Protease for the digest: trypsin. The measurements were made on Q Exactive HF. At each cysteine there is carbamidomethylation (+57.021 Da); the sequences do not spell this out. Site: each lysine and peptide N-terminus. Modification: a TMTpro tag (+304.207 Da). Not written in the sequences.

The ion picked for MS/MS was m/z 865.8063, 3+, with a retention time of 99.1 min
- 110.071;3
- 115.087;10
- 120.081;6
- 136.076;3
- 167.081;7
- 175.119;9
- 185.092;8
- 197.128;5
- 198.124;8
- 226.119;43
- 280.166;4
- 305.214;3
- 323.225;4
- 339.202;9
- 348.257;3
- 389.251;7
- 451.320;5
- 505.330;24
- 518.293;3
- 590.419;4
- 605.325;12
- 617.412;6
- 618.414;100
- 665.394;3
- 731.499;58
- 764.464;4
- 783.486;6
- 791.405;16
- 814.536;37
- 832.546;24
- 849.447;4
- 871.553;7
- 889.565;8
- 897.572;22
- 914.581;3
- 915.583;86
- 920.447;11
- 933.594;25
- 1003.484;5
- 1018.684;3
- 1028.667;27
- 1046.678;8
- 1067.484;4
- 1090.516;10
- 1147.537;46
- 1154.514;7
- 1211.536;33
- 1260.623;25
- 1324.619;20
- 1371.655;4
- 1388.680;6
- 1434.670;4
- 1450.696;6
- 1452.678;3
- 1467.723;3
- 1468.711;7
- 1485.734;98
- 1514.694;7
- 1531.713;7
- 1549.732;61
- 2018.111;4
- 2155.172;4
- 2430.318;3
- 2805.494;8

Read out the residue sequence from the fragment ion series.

The precursor sits at m/z 865.8063 with charge 3+, so the neutral mass is 2594.397 Da.

Beginning at water plus a proton (19.018), read the y ions from the C-terminus:
y1 175.119: +156.101 = R
y3 389.251: +214.132 = a gap, perhaps L/I + T
y4 518.293: +129.042 = E
y5 605.325: +87.032 = S
y6 791.405: +186.080 = W
y7 920.447: +129.042 = E
y8 1067.484: +147.037 = M(+15.99)
y9 1154.514: +87.030 = S
y10 1211.536: +57.022 = G
y11 1324.619: +113.083 = L/I
y12 1452.678: +128.059 = Q
y13 1549.732: +97.054 = P
Intact peptide (MH+) less the final y ion: 1045.67 = a gap (residues unknown)

Beginning at a proton (1.007), read the b ions from the N-terminus:
b2 505.330: +504.323 = a gap, perhaps L/I + S, or T + V, after taking off the terminal +304.21
b3 618.414: +113.084 = L/I
b4 731.499: +113.085 = L/I
b5 832.546: +101.047 = T
b6 933.594: +101.048 = T
b7 1046.678: +113.084 = L/I

Combined: (504.323 Da)LLTTLPQLGSM(ox)EWSE(214.132 Da)R. These steps give only the mass of each gap. Read L as L or I.

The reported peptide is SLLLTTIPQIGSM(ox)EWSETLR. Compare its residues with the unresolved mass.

Gap 504.323 -> (tmtpro)-SL (504.323)
Gap 214.132 -> TL (214.132)
Peptide mass: 2594.395 Da (calculated).

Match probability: 0.99
Peak annotations: 175.119 [y1], 198.124 [int. PQ-28], 226.119 [int. PQ], 305.214 [tag ion], 339.202 [int. IPQ], 389.251 [y3], 505.330 [b2], 518.293 [y4], 590.419 [a3], 605.325 [y5], 618.414 [b3], 731.499 [b4], 791.405 [y6], 814.536 [b5-18], 832.546 [b5], 915.583 [b6-18], 920.447 [y7], 933.594 [b6], 1003.484 [y8-64], 1018.684 [a7], 1028.667 [b7-18], 1046.678 [b7], 1067.484 [y8], 1090.516 [y9-64], 1147.537 [y10-64], 1154.514 [y9], 1211.536 [y10], 1260.623 [y11-64], 1324.619 [y11], 1388.680 [y12-64], 1434.670 [y12-18], 1452.678 [y12], 1485.734 [y13-64], 1531.713 [y13-18], 1549.732 [y13]